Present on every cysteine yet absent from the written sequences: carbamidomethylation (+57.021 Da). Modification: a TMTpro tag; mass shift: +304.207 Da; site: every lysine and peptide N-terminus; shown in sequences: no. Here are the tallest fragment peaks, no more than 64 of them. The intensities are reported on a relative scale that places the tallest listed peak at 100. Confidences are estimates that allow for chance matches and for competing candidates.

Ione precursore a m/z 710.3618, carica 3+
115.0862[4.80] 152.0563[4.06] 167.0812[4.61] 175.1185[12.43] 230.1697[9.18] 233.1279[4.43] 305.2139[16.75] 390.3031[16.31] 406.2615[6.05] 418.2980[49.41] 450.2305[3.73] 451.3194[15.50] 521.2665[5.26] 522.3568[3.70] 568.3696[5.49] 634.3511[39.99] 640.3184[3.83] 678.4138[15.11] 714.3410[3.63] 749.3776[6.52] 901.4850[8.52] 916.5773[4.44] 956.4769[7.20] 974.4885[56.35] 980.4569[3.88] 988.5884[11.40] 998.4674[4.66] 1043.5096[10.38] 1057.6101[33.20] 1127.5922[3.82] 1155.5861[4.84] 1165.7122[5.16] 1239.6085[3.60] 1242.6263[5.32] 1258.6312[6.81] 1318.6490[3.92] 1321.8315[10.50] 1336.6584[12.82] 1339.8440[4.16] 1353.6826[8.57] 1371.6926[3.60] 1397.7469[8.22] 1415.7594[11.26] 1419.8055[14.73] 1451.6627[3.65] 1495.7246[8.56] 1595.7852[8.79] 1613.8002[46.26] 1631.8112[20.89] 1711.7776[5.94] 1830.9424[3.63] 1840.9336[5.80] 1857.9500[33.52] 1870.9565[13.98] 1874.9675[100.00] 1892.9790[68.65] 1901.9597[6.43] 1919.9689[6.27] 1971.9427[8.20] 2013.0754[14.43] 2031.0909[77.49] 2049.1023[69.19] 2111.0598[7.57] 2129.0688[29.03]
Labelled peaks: 175.1185 = y1, 305.2139 = tag ion, 390.3031 = a1, 418.2980 = b1, 450.2305 = y4, 521.2665 = y5, 634.3511 = y6, 678.4138 = b3, 749.3776 = y7, 956.4769 = y9-H2O, 974.4885 = y9, 988.5884 = b6, 1043.5096 = y10-H3PO4, 1057.6101 = b7-H3PO4, 1127.5922 = a7, 1155.5861 = b7, 1353.6826 = y13-H3PO4, 1397.7469 = b10-H3PO4, 1451.6627 = y13, 1495.7246 = b10, 1613.8002 = y15-H3PO4, 1711.7776 = y15, 2129.0688 = p
Peptide: IPYPGRS(ph)PQDLASTSR [very strong]
Modified residues: phosphorylation on S7; Chemical formula: C83[13C]7H147N24[15N]2O31P; Monoisotopic mass: 2128.0639 Da; Share of listed intensity explained: 40%; Backbone bonds with an ion: 9 of 15; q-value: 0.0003; Precursor neutral mass: 2128.064 Da

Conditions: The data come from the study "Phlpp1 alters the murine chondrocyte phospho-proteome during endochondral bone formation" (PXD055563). Sampled organism(s): Mus musculus. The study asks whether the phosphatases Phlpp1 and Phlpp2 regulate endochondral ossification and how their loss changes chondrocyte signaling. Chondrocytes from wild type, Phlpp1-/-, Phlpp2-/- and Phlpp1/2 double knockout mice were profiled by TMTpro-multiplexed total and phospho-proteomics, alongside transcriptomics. Recorded for this sample: material: chondrocytes; extract: phosphopeptide enriched (Fe-NTA); fraction: 02. Cleaved with trypsin. Recorded on Orbitrap Fusion Lumos.